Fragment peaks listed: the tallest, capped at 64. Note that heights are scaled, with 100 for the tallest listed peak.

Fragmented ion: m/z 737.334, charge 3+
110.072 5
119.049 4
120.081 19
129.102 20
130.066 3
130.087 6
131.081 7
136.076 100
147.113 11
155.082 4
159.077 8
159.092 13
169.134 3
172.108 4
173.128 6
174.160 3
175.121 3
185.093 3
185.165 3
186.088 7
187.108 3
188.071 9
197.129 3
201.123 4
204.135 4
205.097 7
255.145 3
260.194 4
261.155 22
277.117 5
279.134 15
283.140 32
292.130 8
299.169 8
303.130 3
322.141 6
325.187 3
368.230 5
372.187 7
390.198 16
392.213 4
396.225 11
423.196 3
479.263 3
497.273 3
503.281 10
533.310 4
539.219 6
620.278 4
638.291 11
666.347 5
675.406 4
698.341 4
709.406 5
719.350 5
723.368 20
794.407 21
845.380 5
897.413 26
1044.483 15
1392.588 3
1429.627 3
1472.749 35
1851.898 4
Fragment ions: 147.113 y1, 204.135 y2, 261.155 y3, 131.081 y3++, 390.198 y4, 503.281 y5, 666.347 y6, 723.368 y7, 794.407 y8, 897.413 y9, 1044.483 y10, 159.077 b2, 322.141 b3, 129.102 y1-H2O, 130.087 y1-NH3, 187.108 y2-NH3, 372.187 y4-H2O, 186.088 internal-GQ, 277.117 internal-YP(ox), 292.130 internal-AGY, 299.169 internal-GQI, 303.130 internal-TSN, 120.081 immonium F, 136.076 immonium Y
Leading candidate: SAYP(ox)GQITSNMFCAGYLEGGK (0.55); alternatively SAYPGQITSNM(ox)FCAGYLEGGK (0.45)
Protein: Serine protease 1 (PRSS1, P00760) | Precursor neutral mass: 2208.980 Da

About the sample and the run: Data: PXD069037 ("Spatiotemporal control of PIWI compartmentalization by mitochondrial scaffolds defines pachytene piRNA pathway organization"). The sample derives from Mus musculus. The digest was prepared with trypsin. The instrument in this experiment was Q Exactive. Where isotope peaks gave a fragment's charge, it was converted to its singly charged m/z.